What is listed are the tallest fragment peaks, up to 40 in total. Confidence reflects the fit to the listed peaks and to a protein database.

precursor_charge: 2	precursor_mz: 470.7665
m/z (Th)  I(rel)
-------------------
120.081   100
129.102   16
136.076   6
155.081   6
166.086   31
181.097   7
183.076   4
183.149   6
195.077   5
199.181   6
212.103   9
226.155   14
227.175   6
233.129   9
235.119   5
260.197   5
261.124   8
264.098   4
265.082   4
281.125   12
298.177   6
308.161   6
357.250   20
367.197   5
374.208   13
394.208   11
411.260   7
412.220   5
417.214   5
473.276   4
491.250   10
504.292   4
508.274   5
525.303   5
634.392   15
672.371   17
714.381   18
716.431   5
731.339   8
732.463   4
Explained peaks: {"y1 +F": 166.086, "b2 +HP": 235.119, "b5 +LGV": 504.292, "Imm-F": 120.081}
Suggested sequence: HPLGVLSAF
Reliability: highly likely
Modified residues: none
Elemental formula: C45H69N11O11
Monoisotopic mass: 939.5178 Da
Bonds covered: 3 of 8
Species: Homo sapiens
Precursor neutral mass: 939.518 Da

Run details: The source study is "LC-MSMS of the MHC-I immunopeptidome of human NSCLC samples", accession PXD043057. Organism(s): Homo sapiens. Conditions of this sample: material: lung tumor tissue; clinical group: non-small cell lung carcinoma; extract: MHC class I immunoprecipitation (W6/32), eluted peptides. Measurement was carried out with no protease digestion. The instrument was orbitrap.